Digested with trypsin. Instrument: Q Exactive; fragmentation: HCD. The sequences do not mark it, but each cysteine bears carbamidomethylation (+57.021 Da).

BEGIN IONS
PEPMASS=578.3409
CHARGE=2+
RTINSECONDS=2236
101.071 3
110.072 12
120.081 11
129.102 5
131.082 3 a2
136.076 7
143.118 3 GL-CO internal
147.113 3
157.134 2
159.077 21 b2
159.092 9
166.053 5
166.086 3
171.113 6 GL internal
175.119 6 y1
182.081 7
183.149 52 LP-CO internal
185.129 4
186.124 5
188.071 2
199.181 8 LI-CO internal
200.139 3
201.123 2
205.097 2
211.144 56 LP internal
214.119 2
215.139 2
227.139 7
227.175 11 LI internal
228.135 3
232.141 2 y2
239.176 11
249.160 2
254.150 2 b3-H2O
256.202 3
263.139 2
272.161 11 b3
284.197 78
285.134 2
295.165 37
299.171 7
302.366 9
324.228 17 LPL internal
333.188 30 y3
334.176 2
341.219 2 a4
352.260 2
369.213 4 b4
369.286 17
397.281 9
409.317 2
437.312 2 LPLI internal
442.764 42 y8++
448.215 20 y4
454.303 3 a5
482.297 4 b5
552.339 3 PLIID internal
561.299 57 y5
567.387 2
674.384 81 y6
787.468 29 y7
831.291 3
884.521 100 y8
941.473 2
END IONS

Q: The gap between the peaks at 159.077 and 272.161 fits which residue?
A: The spacing comes out at 113.084. That corresponds to leucine or isoleucine (L/I), residue mass 113.084.

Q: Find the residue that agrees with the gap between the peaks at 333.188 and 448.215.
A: The gap equals 115.027 and corresponds to aspartate (D), which has a residue mass of 115.027.

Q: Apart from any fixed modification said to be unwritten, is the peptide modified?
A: No modifications to list.

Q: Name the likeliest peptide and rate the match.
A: TGLPLIIDTGR (99%)